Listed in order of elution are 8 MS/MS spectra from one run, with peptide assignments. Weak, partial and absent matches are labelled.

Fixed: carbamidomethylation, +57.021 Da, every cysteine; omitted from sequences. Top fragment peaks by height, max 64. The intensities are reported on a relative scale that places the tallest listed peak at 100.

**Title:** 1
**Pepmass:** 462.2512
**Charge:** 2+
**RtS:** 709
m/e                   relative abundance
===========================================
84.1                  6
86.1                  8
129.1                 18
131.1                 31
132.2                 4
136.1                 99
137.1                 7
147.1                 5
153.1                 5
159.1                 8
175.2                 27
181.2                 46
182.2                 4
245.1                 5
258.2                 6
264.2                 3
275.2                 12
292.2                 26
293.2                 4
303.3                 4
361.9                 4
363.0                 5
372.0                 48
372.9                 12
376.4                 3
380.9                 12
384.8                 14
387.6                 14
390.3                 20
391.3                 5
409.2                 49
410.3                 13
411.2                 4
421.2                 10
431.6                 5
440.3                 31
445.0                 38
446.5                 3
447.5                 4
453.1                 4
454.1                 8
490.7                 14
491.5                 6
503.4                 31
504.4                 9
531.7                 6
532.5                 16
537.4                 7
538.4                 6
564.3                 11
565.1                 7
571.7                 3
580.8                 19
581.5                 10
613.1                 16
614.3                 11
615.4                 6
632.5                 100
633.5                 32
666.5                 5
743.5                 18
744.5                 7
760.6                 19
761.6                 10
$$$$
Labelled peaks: 175.2 (y1 +R), 303.3 (y2 +K), 390.3 (y3 +S), 503.4 (y4 +I), 632.5 (y5 +E), 760.6 (y6 +Q), 380.9 (y6^2), 292.2 (b2 +YQ), 421.2 (b3 +E), 743.5 (y6-NH3), 275.2 (b2-NH3), 264.2 (a2), 86.1 (imm L/I), 391.3 (y3+i), 504.4 (y4+i), 633.5 (y5+i), 744.5 (y6-NH3+i), 761.6 (y6+i)
Match: YQEISKR 95%
Formula: C40H66N12O13
Calculated mass: 922.4872 Da
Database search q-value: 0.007

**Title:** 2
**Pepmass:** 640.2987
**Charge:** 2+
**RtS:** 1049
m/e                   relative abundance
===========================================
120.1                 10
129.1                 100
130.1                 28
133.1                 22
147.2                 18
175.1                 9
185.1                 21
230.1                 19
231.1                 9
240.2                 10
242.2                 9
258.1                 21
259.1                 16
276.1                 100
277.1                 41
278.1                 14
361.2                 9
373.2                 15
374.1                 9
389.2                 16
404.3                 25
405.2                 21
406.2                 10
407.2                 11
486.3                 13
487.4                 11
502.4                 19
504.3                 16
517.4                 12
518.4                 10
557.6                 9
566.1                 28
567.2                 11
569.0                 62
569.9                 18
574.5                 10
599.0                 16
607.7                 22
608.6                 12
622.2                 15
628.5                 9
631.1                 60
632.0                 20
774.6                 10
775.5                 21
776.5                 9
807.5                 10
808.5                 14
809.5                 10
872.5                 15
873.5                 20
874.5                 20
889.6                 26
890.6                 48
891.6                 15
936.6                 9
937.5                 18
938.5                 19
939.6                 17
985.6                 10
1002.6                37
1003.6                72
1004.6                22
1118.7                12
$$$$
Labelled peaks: 147.2 (y1 +K), 389.2 (y3 +EI), 276.1 (b2 +CD), 129.1 (y1-H2O), 242.2 (y2-H2O), 258.1 (b2-H2O), 873.5 (b7-H2O), 1002.6 (b8-H2O), 133.1 (a1)
Match: CDEILMEEIK 55%

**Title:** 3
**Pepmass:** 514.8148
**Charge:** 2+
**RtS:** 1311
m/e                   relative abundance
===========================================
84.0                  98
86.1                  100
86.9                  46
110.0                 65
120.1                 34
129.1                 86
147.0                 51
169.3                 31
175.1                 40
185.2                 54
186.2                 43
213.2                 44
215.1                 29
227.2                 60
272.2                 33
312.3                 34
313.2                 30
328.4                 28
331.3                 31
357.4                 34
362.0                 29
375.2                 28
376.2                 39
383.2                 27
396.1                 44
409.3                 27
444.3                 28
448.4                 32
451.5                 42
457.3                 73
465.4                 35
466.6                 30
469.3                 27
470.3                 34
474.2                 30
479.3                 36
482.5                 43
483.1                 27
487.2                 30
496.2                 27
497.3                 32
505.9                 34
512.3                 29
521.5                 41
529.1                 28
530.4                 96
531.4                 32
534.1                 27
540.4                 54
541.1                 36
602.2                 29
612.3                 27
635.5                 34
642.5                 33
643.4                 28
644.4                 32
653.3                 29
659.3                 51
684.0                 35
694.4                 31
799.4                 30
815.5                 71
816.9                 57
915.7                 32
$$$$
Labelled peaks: 175.1 (y1 +R), 376.2 (y3 +NS), 602.2 (y5 +LL), 540.4 (b5), 653.3 (b6 +L), 409.3 (b4-H2O), 328.4 (a3 or y6-H2O^2), 505.9 (parent-H2O^2), 86.1 (imm L/I)
Match: KVQALLNSR 30%; else IVDAVLSRR 5%

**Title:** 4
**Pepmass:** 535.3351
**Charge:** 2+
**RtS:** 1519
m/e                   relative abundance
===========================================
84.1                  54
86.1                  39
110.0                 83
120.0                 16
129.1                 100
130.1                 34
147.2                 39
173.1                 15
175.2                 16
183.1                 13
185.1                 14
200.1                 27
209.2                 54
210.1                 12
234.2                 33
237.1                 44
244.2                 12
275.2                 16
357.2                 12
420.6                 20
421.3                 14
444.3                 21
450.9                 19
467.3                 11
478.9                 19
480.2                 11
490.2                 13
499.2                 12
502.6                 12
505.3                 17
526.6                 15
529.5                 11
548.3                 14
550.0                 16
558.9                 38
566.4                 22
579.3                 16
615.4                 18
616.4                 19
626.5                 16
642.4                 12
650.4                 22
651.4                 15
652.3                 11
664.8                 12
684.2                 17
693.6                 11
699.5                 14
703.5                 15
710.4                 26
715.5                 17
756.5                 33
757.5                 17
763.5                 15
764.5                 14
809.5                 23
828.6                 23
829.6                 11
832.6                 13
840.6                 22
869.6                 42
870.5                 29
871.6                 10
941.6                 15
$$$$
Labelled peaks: 147.2 (y1 +K), 234.2 (y2 +S), 444.3 (y4 +PL), 715.5 (y7 +AAE), 828.6 (y8 +L), 941.6 (y9 +L), 626.5 (b6), 129.1 (y1-H2O), 526.6 (parent-H2O^2), 86.1 (imm L/I), 829.6 (y8+i)
Match: KLLAAEPLSK 85%
Formula: C49H88N12O14
Calculated mass: 1068.6543 Da
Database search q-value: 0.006

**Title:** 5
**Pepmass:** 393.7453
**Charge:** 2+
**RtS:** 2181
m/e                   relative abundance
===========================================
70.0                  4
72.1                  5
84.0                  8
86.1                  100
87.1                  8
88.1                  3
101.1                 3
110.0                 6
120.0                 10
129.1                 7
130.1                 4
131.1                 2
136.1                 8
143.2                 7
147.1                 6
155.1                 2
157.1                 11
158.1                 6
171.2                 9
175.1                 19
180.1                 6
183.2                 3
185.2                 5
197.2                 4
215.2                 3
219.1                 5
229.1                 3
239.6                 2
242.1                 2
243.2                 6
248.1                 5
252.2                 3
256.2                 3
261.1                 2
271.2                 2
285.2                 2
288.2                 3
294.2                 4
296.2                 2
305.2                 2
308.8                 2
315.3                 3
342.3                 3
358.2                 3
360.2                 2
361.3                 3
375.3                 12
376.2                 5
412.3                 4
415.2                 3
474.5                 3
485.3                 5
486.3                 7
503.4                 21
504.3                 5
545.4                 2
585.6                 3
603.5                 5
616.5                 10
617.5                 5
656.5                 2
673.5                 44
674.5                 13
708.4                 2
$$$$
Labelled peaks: 175.1 (y1 +R), 288.2 (y2 +L), 375.3 (y3 +S), 503.4 (y4 +Q), 616.5 (y5 +L), 673.5 (y6 +G), 171.2 (b2 +LG), 412.3 (b4 +LQ), 157.1 (y1-H2O), 271.2 (y2-NH3), 485.3 (y4-H2O), 656.5 (y6-NH3), 143.2 (a2), 256.2 (a3), 504.3 (y4+i), 617.5 (y5+i), 674.5 (y6+i)
Match: LGLQSLR 90%
Formula: C34H63N11O10
Calculated mass: 785.4759 Da
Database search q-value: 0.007

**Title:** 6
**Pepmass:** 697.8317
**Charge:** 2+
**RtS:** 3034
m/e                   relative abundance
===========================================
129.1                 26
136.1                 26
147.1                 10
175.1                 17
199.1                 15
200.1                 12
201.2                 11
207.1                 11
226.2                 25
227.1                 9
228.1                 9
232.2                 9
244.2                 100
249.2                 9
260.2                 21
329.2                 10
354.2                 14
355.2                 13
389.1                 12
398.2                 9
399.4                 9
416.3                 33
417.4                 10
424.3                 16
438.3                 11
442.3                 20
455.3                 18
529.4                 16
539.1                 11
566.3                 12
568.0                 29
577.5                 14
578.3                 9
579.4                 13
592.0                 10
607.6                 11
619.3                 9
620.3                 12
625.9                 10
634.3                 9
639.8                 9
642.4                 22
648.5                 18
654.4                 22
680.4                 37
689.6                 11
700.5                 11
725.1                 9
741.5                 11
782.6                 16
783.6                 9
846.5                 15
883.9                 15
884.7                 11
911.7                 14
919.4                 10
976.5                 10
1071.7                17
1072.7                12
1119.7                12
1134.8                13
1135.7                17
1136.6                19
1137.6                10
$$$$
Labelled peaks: 175.1 (y1 +R), 416.3 (y3 +QL), 529.4 (y4 +I), 642.4 (y5 +L), 846.5 (y7 +GM[Oxidation]), 1135.7 (y9 +CE), 648.5 (y10^2 +C), 260.2 (b2 +VC), 232.2 (a2), 417.4 (y3+i)
Match: VCCEGM[Oxidation]LIQLR 85%
Formula: C56H99N17O18S3
Calculated mass: 1393.6516 Da
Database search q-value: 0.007

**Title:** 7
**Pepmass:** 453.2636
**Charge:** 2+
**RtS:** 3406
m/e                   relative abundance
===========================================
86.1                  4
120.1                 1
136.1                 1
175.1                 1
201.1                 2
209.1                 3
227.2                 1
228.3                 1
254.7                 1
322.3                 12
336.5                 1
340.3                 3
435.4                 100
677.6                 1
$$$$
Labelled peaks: 322.3 (y2 +FR), 435.4 (y3 +I), 86.1 (imm L/I)
Match: VQDKIFR 55%

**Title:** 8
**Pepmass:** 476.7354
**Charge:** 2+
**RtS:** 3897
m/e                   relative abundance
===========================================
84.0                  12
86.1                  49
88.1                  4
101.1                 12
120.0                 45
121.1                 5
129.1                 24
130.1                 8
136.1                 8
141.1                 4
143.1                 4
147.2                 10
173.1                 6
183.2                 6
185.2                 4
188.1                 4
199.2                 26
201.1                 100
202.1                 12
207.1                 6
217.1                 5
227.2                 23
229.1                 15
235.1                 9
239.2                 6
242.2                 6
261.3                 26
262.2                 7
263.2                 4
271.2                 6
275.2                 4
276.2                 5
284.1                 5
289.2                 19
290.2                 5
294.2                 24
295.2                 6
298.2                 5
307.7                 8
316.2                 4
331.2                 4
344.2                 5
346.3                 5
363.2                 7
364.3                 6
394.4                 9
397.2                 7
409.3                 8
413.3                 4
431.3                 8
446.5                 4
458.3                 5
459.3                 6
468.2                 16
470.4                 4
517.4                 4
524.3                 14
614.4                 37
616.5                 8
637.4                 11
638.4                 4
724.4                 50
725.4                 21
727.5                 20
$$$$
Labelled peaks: 147.2 (y1 +K), 294.2 (y2 +F), 409.3 (y3 +D), 524.3 (y4 +D), 637.4 (y5 +L), 724.4 (y6 +S), 229.1 (b2 +DL), 316.2 (b3 +S), 129.1 (y1-H2O), 276.2 (y2-H2O), 298.2 (b3-H2O), 88.1 (a1), 201.1 (a2), 86.1 (imm L/I), 120.0 (imm F), 638.4 (y5+i), 725.4 (y6+i)
Match: DLSLDDFK 90%
Formula: C42H65N9O16
Calculated mass: 951.4549 Da
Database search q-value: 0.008

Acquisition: Proteins were subjected to digestion with trypsin. Measured on Orbitrap Eclipse. MS2 resolution: low (0.5 m/z tolerance).